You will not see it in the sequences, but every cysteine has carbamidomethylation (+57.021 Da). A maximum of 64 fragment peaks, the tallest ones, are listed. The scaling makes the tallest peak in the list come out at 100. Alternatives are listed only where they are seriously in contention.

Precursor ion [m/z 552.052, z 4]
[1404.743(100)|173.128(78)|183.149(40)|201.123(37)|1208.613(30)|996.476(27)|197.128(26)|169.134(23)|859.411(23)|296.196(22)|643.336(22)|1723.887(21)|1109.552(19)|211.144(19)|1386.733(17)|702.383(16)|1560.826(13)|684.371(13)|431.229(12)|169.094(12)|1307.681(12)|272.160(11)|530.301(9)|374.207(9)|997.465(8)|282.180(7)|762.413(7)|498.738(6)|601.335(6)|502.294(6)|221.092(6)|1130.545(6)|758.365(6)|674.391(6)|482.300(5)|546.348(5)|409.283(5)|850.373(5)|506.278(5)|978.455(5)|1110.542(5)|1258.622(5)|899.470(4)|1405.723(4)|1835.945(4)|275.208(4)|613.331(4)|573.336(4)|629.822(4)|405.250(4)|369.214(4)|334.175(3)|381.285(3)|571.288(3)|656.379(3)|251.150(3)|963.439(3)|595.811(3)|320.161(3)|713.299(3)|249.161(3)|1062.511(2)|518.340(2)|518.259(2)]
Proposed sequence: SIAPIYGVPVVLHTDHCAKK (very strong, 99%)
Mods: only the fixed ones | Calculated mass: 2204.1776 Da | Cleavages seen: 16 of 19 | Protein match: Fructose-bisphosphate aldolase (SMACR_08213, A0A8S8ZDL3) | Protein positions: 98-117 | Taxon: Sordaria macrospora | Measured neutral mass: 2204.179 Da
Peaks accounted for: [(1404.74, "y12"), (173.13, "a2"), (183.15, "int PI-CO"), (201.12, "b2"), (1208.61, "y10"), (996.48, "y8"), (197.13, "int VP"), (169.13, "int VP-CO"), (859.41, "y7"), (296.20, "int VPV"), (643.34, "y5"), (1723.89, "y15"), (1109.55, "y9"), (211.14, "int PI"), (1386.73, "y12-H2O"), (702.38, "b7"), (1560.83, "y14"), (684.37, "b7-H2O"), (431.23, "int PIYG"), (1307.68, "y11"), (272.16, "b3"), (530.30, "int PIYGV"), (374.21, "int PIY"), (282.18, "int IAP"), (498.74, "y8^2"), (221.09, "int YG"), (758.37, "y6"), (674.39, "a7"), (482.30, "b5"), (409.28, "int PVVL"), (506.28, "y4"), (978.46, "y8-H2O"), (275.21, "y2"), (369.21, "b4"), (334.18, "int IYG"), (251.15, "int LH"), (595.81, "y10-H2O^2"), (320.16, "int YGV")]

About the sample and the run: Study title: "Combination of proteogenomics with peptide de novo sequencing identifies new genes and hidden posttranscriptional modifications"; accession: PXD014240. Taxonomy: Sordaria macrospora. Sample details: strain: R19027 (wild type); genotype: wild type; genome: PRJNA391581; material: mycelium; time: 7 days; medium: BMM liquid medium; method: trypsin digestion, pH 8. Cleaved with trypsin.